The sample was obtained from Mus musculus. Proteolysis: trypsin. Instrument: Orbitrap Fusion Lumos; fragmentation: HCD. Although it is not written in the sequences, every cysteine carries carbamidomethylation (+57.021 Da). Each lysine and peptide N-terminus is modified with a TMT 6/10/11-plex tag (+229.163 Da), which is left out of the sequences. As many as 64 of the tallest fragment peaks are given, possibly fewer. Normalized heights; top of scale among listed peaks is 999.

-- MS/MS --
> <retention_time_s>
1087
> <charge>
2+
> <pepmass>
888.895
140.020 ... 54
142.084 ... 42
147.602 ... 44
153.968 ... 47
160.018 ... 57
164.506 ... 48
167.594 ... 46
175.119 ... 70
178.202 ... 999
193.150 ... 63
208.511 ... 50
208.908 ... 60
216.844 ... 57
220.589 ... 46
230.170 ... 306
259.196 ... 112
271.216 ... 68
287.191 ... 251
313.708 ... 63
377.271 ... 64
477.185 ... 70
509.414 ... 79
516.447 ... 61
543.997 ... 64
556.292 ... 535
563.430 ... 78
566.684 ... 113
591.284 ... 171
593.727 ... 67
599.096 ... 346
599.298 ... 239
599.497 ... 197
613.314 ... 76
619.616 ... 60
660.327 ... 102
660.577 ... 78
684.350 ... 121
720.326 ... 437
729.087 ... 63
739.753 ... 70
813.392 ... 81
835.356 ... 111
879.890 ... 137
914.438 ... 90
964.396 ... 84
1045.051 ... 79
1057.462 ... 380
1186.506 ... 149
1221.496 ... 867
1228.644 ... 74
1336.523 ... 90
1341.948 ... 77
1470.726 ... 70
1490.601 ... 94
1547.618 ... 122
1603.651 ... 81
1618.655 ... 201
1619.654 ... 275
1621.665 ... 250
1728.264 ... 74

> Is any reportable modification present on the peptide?
None to report.

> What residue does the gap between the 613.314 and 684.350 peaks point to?
The gap amounts to 71.036; the matching residue is alanine (A) at residue mass 71.037.

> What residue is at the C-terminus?
It is arginine (R).

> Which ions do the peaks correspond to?
y1 at 175.12; y6 at 591.28; y7 at 720.33; y8 at 835.36; y9 at 964.40; y12 at 1221.50; y13 at 1336.52; y15 at 1490.60; b1 at 287.19; b4 at 556.29; b5 at 613.31; b6 at 684.35; b7 at 813.39; b9 at 1057.46; b10 at 1186.51; a1 at 259.20; parent-H2O^2 at 879.89; whole tag at 230.17

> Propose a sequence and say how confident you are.
GPGDGAEEDESNTGGR
P(correct): 0.99

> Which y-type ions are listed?
y1, y6, y7, y8, y9, y12, y13 and y15.

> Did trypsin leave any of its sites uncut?
No, none.